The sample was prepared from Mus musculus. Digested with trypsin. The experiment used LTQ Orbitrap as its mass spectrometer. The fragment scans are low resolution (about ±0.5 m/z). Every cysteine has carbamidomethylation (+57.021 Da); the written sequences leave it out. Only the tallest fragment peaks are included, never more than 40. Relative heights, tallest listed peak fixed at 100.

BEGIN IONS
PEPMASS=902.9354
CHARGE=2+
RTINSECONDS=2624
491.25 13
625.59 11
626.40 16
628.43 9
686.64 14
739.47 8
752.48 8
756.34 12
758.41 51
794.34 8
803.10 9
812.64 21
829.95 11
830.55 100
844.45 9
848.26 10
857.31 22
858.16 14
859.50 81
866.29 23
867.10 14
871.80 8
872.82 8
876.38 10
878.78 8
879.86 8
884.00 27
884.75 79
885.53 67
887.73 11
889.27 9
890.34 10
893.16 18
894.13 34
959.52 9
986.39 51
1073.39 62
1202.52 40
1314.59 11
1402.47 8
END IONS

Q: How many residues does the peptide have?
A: Peptide length = 16 residues.

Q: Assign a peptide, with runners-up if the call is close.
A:
- VTTTSIESPFNHGCVR	0.99

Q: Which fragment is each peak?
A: y_4 (491.25), y_5 (628.43), y_7 (889.27), y_8 (986.39), y_9 (1073.39), y_10 (1202.52), y_12 (1402.47), y_13^2 (752.48), y_14^2 (803.10), b_12 (1314.59), y_15-H2O^2 (844.45), prec-H2O^2 (894.13)

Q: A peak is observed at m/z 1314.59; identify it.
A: At m/z 1314.59: b_12, corresponding to the first 12 residues (VTTTSIESPFNH), charge 1+.

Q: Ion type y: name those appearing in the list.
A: y4, y5, y7, y8, y9, y10, y12, y13 and y14.

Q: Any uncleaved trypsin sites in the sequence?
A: No, none.